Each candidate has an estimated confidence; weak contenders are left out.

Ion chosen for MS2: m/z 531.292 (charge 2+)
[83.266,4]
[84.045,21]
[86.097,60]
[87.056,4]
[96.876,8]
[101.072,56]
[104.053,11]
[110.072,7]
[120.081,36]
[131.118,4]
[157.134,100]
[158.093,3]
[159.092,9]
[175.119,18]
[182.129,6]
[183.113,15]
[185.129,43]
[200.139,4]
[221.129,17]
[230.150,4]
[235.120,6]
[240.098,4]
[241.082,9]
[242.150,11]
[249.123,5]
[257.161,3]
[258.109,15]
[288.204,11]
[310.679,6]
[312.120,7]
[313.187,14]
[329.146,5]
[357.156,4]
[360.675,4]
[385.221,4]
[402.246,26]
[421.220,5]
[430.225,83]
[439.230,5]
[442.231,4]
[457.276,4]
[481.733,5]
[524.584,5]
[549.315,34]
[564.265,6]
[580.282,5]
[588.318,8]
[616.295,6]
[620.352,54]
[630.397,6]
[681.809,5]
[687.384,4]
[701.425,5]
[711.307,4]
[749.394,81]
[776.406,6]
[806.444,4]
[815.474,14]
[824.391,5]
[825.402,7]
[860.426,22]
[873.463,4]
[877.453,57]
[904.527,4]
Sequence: ALQEAFNLR
Probability correct: 0.99
PTMs: none | Molecular formula: C47H76N14O14 | Theoretical neutral mass: 1060.5665 Da | Share of listed intensity explained: 76% | Precursor neutral mass: 1060.569 Da
Interpreted peaks:
a2: 157.134
y7-H2O++: 430.225
y6: 749.394
Imm-L/I: 86.097
y7: 877.453
Imm-Q: 101.072
y5: 620.352
b2: 185.129
Imm-F: 120.081
y4: 549.315
y3: 402.246
y7-NH3: 860.426
Imm-E-H2O: 84.045
y1: 175.119
internal-QE: 258.109
b3: 313.187
y2: 288.204
internal-LQ: 242.150
y5++: 310.679
internal-QEA: 329.146
y7++: 439.230
Imm-N: 87.056
internal-QE-H2O: 240.098
y3-NH3: 385.221
b4: 442.231
y1-NH3: 158.093

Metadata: Recorded for this sample: organism: Synechococcus; treatment: cyanophage infection. The protease used was trypsin. MS/MS on Q Exactive, fragmentation by HCD.